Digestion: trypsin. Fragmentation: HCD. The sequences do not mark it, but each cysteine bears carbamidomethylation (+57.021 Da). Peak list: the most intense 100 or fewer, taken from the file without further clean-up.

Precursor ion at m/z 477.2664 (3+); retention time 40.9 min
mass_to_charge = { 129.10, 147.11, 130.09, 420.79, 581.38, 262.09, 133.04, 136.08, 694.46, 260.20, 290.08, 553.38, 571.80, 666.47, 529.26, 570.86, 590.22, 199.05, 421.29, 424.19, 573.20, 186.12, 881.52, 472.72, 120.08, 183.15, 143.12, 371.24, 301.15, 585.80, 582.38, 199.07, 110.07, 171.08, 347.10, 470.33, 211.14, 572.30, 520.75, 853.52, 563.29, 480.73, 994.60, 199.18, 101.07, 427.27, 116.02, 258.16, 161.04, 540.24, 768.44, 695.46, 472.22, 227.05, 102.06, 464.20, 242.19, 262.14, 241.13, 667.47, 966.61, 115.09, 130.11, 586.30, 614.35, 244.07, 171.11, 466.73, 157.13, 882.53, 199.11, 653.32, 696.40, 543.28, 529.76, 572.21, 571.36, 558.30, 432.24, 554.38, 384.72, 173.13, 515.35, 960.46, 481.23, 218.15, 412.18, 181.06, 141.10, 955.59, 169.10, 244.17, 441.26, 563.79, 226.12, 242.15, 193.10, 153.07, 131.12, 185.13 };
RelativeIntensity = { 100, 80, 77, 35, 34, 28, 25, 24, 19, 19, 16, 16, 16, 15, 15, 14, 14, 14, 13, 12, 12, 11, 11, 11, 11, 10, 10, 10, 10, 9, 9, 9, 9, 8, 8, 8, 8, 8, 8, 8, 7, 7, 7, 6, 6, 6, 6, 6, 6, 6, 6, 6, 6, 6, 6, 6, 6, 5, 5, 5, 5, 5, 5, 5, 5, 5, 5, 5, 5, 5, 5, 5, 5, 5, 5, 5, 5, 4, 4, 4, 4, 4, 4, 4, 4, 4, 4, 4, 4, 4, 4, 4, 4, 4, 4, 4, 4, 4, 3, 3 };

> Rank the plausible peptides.
CEGKDTRIPLLK
Conf.: almost certain

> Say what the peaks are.
y1-H2O = 129.10 | y1 = 147.11 | y1-NH3 = 130.09 | y7++ = 420.79 | a2 = 262.09 | a1 = 133.04 | y2 = 260.20 | b2 = 290.08 | b9++ = 529.26 | y10++ = 570.86 | b5 = 590.22 | y7++ isotope = 421.29 | b7++ = 424.19 | b5-NH3 = 573.20 | TRI internal = 371.24 | GKD internal = 301.15 | b10++ = 585.80 | b3 = 347.10 | y4 = 470.33 | b9-NH3++ = 520.75 | b8++ = 480.73 | b8-NH3++ = 472.22 | imm(E) = 102.06 | y2-H2O = 242.19 | y1-H2O isotope = 130.11 | b10++ isotope = 586.30 | b9++ isotope = 529.76 | b5-H2O = 572.21 | y10++ isotope = 571.36 | b8 = 960.46 | b8++ isotope = 481.23 | y8 = 955.59

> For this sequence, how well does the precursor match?
theoretical_mz=477.2659; error=+1.0 ppm.

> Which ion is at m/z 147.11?
At m/z 147.11 the ion is y1, which denotes the last residue (K), charge 1+.

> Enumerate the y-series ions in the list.
y1, y2, y4, y7, y8 and y10.